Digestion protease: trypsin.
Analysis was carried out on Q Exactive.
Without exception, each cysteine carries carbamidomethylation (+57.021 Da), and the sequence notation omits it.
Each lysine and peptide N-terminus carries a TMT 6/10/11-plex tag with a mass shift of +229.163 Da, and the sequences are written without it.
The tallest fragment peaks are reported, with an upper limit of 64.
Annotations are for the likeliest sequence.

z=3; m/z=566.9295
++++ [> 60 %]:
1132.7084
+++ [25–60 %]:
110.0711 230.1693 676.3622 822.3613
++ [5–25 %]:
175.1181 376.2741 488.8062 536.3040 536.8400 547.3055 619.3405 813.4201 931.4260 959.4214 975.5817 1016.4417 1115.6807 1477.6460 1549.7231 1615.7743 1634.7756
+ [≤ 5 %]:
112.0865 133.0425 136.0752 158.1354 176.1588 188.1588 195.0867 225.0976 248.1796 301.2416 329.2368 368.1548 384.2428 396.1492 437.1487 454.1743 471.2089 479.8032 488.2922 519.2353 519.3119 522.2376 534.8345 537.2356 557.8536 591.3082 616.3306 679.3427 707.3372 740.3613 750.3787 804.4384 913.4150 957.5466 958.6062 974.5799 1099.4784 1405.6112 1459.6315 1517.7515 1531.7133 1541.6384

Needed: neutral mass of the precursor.
With 1.00728 as the proton mass, (m/z − 1.00728) × 3 = 1697.767 Da.

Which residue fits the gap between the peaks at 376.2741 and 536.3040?
The peaks are 160.0299 apart, matching cysteine (C) with carbamidomethylation with residue mass 160.0306.

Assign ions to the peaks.
y1 376.2741 | y2 536.3040 | y4 740.3613 | b2 384.2428 | b3 547.3055 | b4 707.3372 | b5 822.3613 | b6 959.4214 | b7 1016.4417 | y3-CH4SO 619.3405 | y4-CH4SO 676.3622 | y5-CH4SO 813.4201 | b6-H2O++ 471.2089 | b8-CH4SO 1099.4784 | a3 519.3119 | a4 679.3427 | a6 931.4260 | imm H 110.0711 | imm C(cam) 133.0425 | imm Y 136.0752 | intact tag 230.1693

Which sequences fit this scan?
1) PGYCDHGM(ox)CK (very strong)

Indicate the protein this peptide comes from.
Uncharacterized protein (NEMVEDRAFT_v1g212, A7SBZ1), residues 88 to 97 (other genes whose proteins hold it: 1).

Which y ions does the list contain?
y1, y2 and y4.

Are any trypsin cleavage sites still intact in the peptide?
Count: 0.

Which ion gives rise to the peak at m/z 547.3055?
You are looking at b3 at m/z 547.3055, which corresponds to the first 3 residues (PGY), charge 1+.